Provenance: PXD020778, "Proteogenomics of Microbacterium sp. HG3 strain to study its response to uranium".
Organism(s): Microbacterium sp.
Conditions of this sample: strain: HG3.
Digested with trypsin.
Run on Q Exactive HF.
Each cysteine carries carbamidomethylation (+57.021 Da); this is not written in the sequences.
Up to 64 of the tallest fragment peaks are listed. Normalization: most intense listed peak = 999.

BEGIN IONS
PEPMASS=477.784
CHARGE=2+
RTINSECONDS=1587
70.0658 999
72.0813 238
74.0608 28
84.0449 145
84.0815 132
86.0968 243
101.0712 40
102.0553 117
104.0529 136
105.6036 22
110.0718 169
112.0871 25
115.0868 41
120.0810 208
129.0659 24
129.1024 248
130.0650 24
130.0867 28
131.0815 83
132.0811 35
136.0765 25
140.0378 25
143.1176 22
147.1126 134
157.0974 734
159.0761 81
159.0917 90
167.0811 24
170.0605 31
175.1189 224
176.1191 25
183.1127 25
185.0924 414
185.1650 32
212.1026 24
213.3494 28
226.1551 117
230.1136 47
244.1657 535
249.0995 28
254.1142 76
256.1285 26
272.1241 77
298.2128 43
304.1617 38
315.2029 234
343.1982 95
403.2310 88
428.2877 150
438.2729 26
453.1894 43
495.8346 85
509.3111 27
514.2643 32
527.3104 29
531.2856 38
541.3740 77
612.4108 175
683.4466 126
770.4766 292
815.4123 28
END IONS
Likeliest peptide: SPSAAIIAPK (confidence 99%)
Intensity explained: 70% | Backbone bonds with an ion: 8 of 9 | Precursor neutral mass: 953.553 Da | Residues whose order the peaks leave open: S1-P2
Fragment ions:
m/z 70.0658: Imm-P
m/z 84.0815: Imm-K-NH3
m/z 86.0968: Imm-L/I
m/z 129.1024: y1-H2O
m/z 130.0867: y1-NH3
m/z 131.0815: internal SA-CO
m/z 147.1126: y1
m/z 157.0974: a2
m/z 159.0761: internal SA
m/z 167.0811: b2-H2O
m/z 185.0924: b2
m/z 212.1026: internal SAA-H2O
m/z 226.1551: y2-H2O
m/z 230.1136: internal SAA
m/z 244.1657: y2
m/z 254.1142: b3-H2O
m/z 256.1285: internal PSA
m/z 272.1241: b3
m/z 298.2128: internal AII
m/z 315.2029: y3
m/z 343.1982: internal SAAI
m/z 428.2877: y4
m/z 541.3740: y5
m/z 612.4108: y6
m/z 683.4466: y7
m/z 770.4766: y8